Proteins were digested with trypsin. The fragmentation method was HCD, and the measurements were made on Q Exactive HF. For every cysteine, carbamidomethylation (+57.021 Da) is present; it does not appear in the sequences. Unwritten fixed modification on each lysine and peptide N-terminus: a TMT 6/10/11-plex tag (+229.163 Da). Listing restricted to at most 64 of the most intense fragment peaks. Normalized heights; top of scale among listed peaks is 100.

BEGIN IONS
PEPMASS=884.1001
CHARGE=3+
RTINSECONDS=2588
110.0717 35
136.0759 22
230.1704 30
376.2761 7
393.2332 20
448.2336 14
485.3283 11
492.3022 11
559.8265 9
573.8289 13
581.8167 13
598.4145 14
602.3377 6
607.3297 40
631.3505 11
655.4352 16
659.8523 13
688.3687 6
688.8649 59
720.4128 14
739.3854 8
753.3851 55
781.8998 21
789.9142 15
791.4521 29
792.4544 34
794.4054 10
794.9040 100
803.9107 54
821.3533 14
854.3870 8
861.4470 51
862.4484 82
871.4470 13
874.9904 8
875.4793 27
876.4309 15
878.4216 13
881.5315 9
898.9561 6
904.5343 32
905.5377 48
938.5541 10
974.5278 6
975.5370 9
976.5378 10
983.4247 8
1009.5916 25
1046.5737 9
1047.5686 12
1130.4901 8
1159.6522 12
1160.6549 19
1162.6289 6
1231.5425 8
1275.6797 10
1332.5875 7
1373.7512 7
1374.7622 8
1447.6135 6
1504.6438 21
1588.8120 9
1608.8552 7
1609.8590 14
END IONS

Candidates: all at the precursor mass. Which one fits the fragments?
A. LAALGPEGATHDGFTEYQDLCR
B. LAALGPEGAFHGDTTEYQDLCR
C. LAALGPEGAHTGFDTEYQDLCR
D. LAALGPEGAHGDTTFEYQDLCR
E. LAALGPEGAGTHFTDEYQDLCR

D - LAALGPEGAHGDTTFEYQDLCR. Matched b and y ions stand at 12 for A, 11 for B, 13 for C, 19 for D and 11 for E.

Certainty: 99%
Identified fragments:
Imm-H	110.0717
Imm-Y	136.0759
whole tag	230.1704
y(3)	448.2336
b(3)	485.3283
b(10)++	573.8289
b(4)	598.4145
b(11)++	602.3377
b(5)	655.4352
b(12)++	659.8523
y(13)++	821.3533
y(6)	854.3870
parent-NH3+++	878.4216
b(7)	881.5315
b(16)++	898.9561
b(8)	938.5541
y(7)	983.4247
b(9)	1009.5916
y(8)	1130.4901
y(9)	1231.5425
y(10)	1332.5875
y(11)	1447.6135
y(12)	1504.6438